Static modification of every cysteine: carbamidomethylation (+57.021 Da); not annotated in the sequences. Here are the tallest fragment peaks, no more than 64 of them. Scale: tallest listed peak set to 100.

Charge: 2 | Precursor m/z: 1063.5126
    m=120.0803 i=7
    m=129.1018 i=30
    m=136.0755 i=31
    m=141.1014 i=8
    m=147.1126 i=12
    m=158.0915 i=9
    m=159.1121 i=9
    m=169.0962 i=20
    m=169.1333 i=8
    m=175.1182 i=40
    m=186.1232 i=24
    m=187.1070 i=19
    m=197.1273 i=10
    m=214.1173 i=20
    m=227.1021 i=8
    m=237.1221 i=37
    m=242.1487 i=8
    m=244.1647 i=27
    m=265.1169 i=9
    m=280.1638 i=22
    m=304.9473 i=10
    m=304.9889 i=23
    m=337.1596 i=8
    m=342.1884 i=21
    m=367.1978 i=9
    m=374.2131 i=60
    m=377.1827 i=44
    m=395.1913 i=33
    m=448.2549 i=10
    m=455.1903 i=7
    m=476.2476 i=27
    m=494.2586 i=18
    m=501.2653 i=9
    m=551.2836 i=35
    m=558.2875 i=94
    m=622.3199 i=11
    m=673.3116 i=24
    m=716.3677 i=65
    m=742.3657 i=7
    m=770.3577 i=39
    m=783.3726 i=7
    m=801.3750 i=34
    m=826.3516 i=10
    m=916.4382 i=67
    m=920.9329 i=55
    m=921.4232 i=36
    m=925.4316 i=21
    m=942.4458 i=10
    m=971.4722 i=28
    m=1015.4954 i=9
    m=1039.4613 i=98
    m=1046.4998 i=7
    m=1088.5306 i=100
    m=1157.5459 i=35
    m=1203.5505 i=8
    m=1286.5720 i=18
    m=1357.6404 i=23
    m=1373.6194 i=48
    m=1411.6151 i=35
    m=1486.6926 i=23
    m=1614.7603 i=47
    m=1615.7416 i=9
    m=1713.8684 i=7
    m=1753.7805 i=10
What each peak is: y5+ 558.2875, y14+ 1373.6194, y17+ 1614.7603, y16-H2O++ 770.3577, b6-H2O+ 551.2836, y12+ 1157.5459, y8+ 801.3750, b4-H2O+ 395.1913, y1-H2O+ 129.1018, y10+ 971.4722, y6+ 673.3116, y15+ 1486.6926, y13+ 1286.5720, b5-H2O+ 494.2586, y1+ 147.1126, b7-H2O+ 622.3199, y4+ 501.2653, b2+ 227.1021, int. GAL 242.1487, y8-H2O+ 783.3726
Peptide call: EPVSVGALSEGEGLGADGPEQK, probability 99%
Mods: none
Formula: C89H144N24O36
Theoretical neutral mass: 2125.0175 Da
Precursor mass error: -3.2 ppm
Intensity explained: 34%
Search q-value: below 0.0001
Species: Mus musculus
Measured neutral mass: 2125.011 Da
Residues whose order the peaks leave open: E1-P2, V3-V5, G6-A7, G11-E12, G13-L14, G15-A16, P19-Q21

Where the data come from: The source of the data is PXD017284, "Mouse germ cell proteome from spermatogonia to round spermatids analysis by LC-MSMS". The material is from Mus musculus. Experimental condition: material: male germ cells; time: round spermatids; fraction: fraction 1. The digest was prepared with trypsin. Spectra from Q Exactive HF, fragmentation method HCD.